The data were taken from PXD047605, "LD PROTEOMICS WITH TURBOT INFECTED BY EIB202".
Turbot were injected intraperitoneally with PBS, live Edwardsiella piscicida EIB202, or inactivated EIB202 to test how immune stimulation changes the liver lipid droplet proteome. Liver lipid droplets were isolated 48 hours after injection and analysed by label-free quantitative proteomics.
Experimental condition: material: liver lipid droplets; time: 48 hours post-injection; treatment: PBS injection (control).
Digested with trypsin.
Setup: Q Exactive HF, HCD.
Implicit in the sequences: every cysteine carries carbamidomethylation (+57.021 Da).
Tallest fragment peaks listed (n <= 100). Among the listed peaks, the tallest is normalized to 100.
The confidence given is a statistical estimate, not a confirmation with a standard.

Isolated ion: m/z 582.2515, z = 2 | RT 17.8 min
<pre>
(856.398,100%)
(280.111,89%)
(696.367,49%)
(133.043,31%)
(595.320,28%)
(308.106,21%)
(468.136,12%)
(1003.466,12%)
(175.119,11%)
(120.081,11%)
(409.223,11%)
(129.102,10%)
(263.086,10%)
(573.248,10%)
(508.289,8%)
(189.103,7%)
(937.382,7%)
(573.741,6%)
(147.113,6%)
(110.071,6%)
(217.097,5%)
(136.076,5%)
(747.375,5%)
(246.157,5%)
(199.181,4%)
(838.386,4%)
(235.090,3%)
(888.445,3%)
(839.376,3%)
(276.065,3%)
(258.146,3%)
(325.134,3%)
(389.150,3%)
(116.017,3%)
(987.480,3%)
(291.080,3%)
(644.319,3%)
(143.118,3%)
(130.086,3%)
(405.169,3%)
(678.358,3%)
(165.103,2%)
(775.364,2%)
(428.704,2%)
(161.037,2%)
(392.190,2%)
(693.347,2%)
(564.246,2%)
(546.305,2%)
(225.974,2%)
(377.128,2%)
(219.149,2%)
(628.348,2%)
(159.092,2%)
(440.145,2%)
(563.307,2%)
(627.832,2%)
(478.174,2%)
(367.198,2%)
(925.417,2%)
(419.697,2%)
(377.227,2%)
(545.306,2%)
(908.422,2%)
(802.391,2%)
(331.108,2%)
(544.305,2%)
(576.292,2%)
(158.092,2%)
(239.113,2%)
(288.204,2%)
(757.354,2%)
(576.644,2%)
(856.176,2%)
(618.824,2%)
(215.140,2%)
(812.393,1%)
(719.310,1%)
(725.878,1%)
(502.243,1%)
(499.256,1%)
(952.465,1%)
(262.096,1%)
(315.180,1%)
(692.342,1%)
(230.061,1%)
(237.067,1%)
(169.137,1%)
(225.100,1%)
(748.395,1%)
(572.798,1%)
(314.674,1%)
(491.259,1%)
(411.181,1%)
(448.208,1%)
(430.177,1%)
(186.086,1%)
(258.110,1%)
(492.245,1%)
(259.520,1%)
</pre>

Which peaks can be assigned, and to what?
175.12 is y1 +R, 246.16 is y2 +A, 409.22 is y3 +Y, 508.29 is y4 +V, 595.32 is y5 +S, 696.37 is y6 +T, 856.40 is y7 +C, 428.70 is y7²⁺, 1003.47 is y8 +F, 308.11 is b2 +CF, 468.14 is b3 +C, 158.09 is y1-NH3, 392.19 is y3-NH3, 491.26 is y4-NH3, 678.36 is y6-H2O, 838.39 is y7-H2O, 839.38 is y7-NH3, 419.70 is y7-H2O²⁺, 133.04 is a1, 280.11 is a2, 440.15 is a3, 573.25 is p-H2O²⁺, 573.74 is p-NH3²⁺, 120.08 is immonium F, 136.08 is immonium Y

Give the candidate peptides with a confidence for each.
CFCTSVYAR
Certainty: 99%

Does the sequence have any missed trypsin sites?
There are none.

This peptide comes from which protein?
Uricase (uox, A0A8D2ZJ70), residues 211 to 219; the same sequence is also encoded elsewhere (other genes: 2).

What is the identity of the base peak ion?
The ion y7 accounts for m/z 856.398: the last 7 residues (CTSVYAR), charge 1+.